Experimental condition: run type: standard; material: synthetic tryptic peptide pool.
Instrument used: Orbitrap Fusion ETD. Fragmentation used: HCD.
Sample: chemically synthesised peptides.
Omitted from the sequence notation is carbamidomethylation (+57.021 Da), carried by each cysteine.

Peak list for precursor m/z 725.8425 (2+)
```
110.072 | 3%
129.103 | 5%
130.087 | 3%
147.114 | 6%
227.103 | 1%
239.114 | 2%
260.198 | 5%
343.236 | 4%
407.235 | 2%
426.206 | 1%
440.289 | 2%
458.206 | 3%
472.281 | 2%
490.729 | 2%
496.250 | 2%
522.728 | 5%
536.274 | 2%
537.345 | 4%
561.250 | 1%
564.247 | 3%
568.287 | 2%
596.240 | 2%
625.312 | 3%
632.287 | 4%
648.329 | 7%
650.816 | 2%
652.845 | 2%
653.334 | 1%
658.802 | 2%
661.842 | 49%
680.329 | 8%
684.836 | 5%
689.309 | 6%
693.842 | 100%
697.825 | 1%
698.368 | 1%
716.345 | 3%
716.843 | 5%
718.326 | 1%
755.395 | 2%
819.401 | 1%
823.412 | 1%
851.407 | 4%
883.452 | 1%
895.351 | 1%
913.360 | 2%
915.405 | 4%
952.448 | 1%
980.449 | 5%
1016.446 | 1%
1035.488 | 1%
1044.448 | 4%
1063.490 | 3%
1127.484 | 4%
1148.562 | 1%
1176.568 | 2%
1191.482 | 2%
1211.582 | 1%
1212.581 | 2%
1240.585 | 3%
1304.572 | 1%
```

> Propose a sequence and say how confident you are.
M[+15.9949]REAGAGPEEM[+15.9949]LK - very high, 99%

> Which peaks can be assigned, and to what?
129.103 → y1-H2O
130.087 → y1-NH3
147.114 → y1
260.198 → y2
343.236 → y3-CH4SO
407.235 → y3
458.206 → b9^2
472.281 → y4-CH4SO
522.728 → b10^2
536.274 → y4
561.250 → b5
568.287 → b6-CH4SO
596.240 → b11^2
625.312 → b7-CH4SO
632.287 → b6
689.309 → b7
693.842 → p-CH4SO^2
698.368 → y6-CH4SO
716.843 → p-H2O^2
755.395 → y7-CH4SO
819.401 → y7
851.407 → b9-CH4SO
883.452 → y9-CH4SO
915.405 → b9
980.449 → b10-CH4SO
1016.446 → a10
1044.448 → b10
1127.484 → b11-CH4SO
1191.482 → b11
1240.585 → b12-CH4SO
1304.572 → b12